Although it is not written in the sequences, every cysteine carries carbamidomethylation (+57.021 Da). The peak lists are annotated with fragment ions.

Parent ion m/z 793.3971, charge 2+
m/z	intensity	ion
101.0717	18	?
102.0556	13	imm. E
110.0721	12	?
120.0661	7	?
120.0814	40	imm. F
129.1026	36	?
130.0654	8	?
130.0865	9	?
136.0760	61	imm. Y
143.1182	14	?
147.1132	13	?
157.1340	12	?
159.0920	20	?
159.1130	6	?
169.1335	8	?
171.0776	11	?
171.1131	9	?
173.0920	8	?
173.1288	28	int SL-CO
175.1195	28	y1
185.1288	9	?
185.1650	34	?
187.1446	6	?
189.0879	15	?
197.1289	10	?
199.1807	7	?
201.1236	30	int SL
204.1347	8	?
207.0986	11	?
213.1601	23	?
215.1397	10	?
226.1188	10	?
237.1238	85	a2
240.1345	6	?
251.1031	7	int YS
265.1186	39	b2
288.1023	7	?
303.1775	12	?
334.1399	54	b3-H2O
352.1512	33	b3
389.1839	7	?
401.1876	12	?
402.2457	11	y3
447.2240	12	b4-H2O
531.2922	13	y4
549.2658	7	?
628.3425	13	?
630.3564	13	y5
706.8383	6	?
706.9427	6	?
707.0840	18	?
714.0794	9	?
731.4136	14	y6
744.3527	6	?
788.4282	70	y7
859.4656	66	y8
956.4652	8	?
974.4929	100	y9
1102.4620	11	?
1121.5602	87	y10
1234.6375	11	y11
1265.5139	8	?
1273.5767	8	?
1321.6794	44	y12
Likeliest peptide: TYSLFDAGTVENLR
Probability correct: 99%
Modified residues: none | Mass error: +0.8 ppm | Source protein: Palmitoyltransferase (Tb09.160.5650, Q38EI3) | Location: 643-656 | Protein's organism: Trypanosoma brucei

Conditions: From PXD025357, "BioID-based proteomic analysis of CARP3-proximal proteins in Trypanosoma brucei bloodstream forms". The sample was obtained from Trypanosoma brucei. Enzymatic digestion was performed using trypsin. The experiment used Q Exactive as its mass spectrometer. Multiply charged fragments may be listed at their singly charged m/z, since the data were charge-deconvoluted.